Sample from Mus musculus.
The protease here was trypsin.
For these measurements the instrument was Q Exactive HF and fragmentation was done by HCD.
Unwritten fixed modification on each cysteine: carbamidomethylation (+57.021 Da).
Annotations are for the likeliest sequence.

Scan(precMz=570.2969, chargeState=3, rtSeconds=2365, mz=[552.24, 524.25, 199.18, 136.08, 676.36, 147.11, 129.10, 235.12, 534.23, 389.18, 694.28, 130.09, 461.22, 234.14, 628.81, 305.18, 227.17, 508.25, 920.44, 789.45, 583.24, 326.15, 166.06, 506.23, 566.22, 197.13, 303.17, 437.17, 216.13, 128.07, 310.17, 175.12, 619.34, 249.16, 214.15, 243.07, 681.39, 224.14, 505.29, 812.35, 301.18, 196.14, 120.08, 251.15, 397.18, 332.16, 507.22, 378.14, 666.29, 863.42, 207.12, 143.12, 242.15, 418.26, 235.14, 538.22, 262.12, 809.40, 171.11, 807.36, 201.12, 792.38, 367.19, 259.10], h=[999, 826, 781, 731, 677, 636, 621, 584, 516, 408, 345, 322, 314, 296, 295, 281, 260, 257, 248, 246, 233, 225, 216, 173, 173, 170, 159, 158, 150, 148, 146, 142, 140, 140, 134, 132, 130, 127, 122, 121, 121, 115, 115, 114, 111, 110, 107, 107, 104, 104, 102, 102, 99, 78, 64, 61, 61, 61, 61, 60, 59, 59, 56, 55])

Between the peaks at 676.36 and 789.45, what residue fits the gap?
The spacing comes out at 113.09. That corresponds to leucine or isoleucine (L/I), residue mass 113.08.

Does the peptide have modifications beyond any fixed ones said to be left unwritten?
No, there is none to report.

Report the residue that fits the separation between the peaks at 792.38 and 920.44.
A residue mass of 128.06, that of glutamine (Q), matches the observed gap of 128.06.

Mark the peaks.
| m/z | ion |
|---|---|
| 129.10 | y1-18 |
| 130.09 | y1-17 |
| 147.11 | y1 |
| 199.18 | a2 |
| 201.12 | y4-17^2 |
| 216.13 | y2-18 |
| 227.17 | b2 |
| 234.14 | y2 |
| 259.10 | internal GNS |
| 305.18 | y3 |
| 310.17 | y6^2 |
| 418.26 | y4 |
| 437.17 | internal PHSD |
| 505.29 | y5 |
| 619.34 | y6 |
| 676.36 | y7 |
| 694.28 | internal PHSDEQ |
| 789.45 | y8 |
| 792.38 | b7 |
| 920.44 | b8 |

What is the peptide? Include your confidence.
ILPHSDEQLGNSLASK
Posterior probability: 0.99

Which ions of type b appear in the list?
b2, b7 and b8.

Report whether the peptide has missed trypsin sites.
None.

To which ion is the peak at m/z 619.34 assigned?
The peak at m/z 619.34 is y6: the last 6 residues (NSLASK), charge 1+.

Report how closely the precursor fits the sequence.
Theory gives m/z 570.3003; the error is then -6.0 ppm.